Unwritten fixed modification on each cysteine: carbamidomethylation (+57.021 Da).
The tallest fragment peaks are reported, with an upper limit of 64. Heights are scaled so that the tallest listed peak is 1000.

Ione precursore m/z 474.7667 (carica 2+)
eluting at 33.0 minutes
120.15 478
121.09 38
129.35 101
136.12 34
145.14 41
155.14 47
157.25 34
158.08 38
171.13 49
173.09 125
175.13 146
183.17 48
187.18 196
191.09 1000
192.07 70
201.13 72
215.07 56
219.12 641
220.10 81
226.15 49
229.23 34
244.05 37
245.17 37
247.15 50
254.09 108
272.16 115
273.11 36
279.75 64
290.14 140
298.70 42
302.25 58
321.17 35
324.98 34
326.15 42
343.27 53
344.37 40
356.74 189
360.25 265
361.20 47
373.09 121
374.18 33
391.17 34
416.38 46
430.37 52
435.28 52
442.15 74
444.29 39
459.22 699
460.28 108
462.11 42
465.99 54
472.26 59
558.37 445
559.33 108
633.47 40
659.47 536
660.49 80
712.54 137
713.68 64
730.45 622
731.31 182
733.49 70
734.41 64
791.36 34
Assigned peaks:
- 120.15: imm. F
- 158.08: y1-NH3
- 175.13: y1
- 191.09: a2
- 201.13: b2-H2O
- 219.12: b2
- 272.16: b3-H2O or y2-NH3
- 290.14: b3
- 343.27: y3-NH3
- 356.74: y7-H2O^2
- 360.25: y3
- 361.20: y3 isotope
- 391.17: b4
- 459.22: y4
- 460.28: y4 isotope
- 472.26: b5-H2O
- 558.37: y5
- 559.33: y5 isotope
- 659.47: y6
- 730.45: y7
- 731.31: y7 isotope
Proposed peptides:
- AFATVVANR, probability 99%
Molecular formula: C42H69N13O12
Monoisotopic mass: 947.5189 Da
Error: -0.0 ppm
Bond coverage: 6 of 8
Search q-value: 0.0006

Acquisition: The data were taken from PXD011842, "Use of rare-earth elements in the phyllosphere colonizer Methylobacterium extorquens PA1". The origin of the sample is Methylorubrum extorquens PA1. Recorded for this sample: strain: PA1; material: bacterial cells. Digestion was done with trypsin. MS2 spectra: HCD, acquired on Orbitrap Fusion. Low-resolution MS/MS; allow 0.5 m/z on fragment masses.